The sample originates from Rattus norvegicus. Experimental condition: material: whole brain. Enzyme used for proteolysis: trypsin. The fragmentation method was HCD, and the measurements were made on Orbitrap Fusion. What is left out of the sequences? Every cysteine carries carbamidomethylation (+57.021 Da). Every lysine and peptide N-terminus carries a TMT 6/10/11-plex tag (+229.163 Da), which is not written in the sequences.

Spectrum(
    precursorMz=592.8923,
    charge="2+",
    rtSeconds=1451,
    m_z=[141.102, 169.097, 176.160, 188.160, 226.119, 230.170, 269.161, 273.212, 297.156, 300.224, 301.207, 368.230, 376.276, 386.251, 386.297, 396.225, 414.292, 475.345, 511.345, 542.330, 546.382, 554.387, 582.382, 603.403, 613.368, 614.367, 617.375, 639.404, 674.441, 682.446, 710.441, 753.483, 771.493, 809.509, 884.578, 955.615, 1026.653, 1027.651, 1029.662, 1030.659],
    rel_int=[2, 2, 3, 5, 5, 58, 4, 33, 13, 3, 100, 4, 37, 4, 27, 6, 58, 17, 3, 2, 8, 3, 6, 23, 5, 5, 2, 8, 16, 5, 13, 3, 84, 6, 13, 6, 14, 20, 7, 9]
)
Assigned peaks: 301.207 b1, 771.493 y6, 414.292 b2, 230.170 tag ion, 376.276 y1, 273.212 a1, 386.297 a2, 603.403 y4, 475.345 y2, 674.441 y5, 884.578 y7, 710.441 b6, 297.156 PAGA internal, 546.382 y3, 639.404 b5, 396.225 PAGAV internal, 809.509 b7, 582.382 b4, 226.119 PAG internal, 682.446 a6, 386.251 y6 2+, 554.387 a4, 511.345 b3, 141.102 PA-CO internal, 169.097 PA internal
Proposed peptide: ALPAGAVK
Estimated confidence: confident, 99%
Chemical formula: C49[13C]8H99N11[15N]2O13; Precursor mass error: +0.5 ppm; Cleavages seen: 7 of 7; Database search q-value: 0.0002; Precursor neutral mass: 1183.770 Da; Residues the ladder does not order: none